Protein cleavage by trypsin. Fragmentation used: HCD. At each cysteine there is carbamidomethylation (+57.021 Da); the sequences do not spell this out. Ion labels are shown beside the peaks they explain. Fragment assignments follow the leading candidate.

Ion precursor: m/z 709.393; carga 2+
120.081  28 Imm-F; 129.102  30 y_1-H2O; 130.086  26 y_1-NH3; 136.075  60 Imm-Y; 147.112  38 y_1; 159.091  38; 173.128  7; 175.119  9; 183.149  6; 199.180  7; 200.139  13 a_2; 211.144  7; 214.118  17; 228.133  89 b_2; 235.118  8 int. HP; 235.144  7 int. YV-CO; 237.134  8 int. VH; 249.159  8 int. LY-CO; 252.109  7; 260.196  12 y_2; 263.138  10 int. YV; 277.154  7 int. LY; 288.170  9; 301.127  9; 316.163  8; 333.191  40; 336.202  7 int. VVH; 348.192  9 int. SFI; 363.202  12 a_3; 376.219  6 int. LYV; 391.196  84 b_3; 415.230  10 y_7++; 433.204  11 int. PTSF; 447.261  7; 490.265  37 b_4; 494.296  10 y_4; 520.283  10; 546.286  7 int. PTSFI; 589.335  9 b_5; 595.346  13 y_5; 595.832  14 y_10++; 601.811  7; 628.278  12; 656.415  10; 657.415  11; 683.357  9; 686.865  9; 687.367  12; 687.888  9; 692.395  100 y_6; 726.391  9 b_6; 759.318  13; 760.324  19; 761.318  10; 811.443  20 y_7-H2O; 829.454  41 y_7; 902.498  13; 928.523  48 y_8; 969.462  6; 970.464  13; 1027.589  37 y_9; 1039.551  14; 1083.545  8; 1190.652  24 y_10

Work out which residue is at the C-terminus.
Lysine (K)

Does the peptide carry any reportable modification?
Yes. Present: carbamylation on the N-terminus.

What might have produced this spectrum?
(+43.01)-ALYVVHPTSFIK
Confidence: 0.99
Alternative assignments: none

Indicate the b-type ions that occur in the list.
b2, b3, b4, b5 and b6.

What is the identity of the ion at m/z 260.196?
What appears at m/z 260.196 is y_2, namely the last 2 residues (IK), charge 1+.